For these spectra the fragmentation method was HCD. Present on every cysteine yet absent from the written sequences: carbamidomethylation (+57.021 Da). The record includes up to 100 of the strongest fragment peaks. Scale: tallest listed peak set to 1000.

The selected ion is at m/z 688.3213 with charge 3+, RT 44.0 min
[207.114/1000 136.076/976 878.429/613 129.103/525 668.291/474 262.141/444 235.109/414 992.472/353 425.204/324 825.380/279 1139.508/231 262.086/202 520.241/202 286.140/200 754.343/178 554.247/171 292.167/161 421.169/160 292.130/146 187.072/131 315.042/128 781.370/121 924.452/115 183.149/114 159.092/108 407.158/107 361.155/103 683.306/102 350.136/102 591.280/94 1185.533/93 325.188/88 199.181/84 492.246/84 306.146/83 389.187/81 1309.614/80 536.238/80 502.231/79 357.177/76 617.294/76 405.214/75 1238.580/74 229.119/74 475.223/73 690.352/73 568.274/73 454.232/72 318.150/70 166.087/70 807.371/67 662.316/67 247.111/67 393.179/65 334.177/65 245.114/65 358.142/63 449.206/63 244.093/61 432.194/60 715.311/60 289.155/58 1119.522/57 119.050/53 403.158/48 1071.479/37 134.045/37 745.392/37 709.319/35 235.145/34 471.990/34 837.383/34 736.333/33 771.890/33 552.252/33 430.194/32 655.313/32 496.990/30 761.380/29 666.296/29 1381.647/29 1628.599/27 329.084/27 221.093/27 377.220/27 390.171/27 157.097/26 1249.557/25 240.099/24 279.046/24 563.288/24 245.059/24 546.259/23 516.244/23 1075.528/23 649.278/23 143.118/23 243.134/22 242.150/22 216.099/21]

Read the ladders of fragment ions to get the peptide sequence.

From precursor m/z 688.3213 and charge 3+, the neutral mass comes to 2061.942 Da.

y-ion series, C-terminus onward, starting at 19.018 (water plus a proton):
y1 134.045: +115.027 = D
y2 262.141: +128.096 = K
y3 425.204: +163.063 = Y
y4 554.247: +129.043 = E
y5 668.291: +114.044 = N
y6 781.370: +113.079 = L/I
y7 878.429: +97.059 = P
y8 992.472: +114.043 = N
y9 1139.508: +147.036 = M(+15.99)
y10 1238.580: +99.072 = V
y11 1309.614: +71.034 = A
Remainder from the last y ion to MH+: 753.34 = an unresolved gap

The b-ion series, read from the N-terminus, with a start of 1.007 (one proton):
b2 235.109: +234.102 = tentatively A + Y, or F + S, or H + P, order unknown
b3 292.130: +57.021 = G
b4 421.169: +129.039 = E
b5 520.241: +99.072 = V
b6 683.306: +163.065 = Y
b7 754.343: +71.037 = A
b8 825.380: +71.037 = A
b9 924.452: +99.072 = V
b10 1071.479: +147.027 = M(+15.99)
b11 1185.533: +114.054 = N

Result: [234.102]GEVYAAVM(ox)NPLNEYKD, incomplete where a mass is shown. L = Leu or Ile.

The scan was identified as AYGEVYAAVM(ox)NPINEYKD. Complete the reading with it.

Gap 234.102 -> AY (234.100)
Total: 2061.935 Da calculated, 2061.942 Da from the precursor.

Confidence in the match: 99%
Ion assignments:
mz,ion
134.045,y1+
136.076,imm Y
187.072,int GE
207.114,a2+
216.099,int NE-CO
221.093,int YG
229.119,int EV
235.109,b2+
242.150,int AAV
244.093,int NE
245.114,y2-NH3+
247.111,int VM(ox)
262.086,int M(ox)N
262.141,y2+
286.140,int GEV
292.130,b3+
292.167,int YK
306.146,int YAA
318.150,int AVM(ox)
325.188,int NPI
334.177,int VYA
350.136,int YGE
357.177,int INE
361.155,int VM(ox)N
389.187,int AAVM(ox)
393.179,a4+
403.158,b4-H2O+
405.214,int VYAA
407.158,int NEY
421.169,b4+
425.204,y3+
432.194,int AVM(ox)N
449.206,int YGEV
454.232,int PINE
492.246,a5+
502.231,b5-H2O+
520.241,b5+
536.238,y4-H2O+
554.247,y4+
591.280,y15+++
617.294,int PINEY
655.313,y11++
668.291,y5+
683.306,b6+
736.333,b7-H2O+
745.392,int PINEYK
754.343,b7+
781.370,y6+
807.371,b8-H2O+
825.380,b8+
878.429,y7+
924.452,b9+
992.472,y8+
1071.479,b10+
1139.508,y9+
1185.533,b11+
1238.580,y10+
1309.614,y11+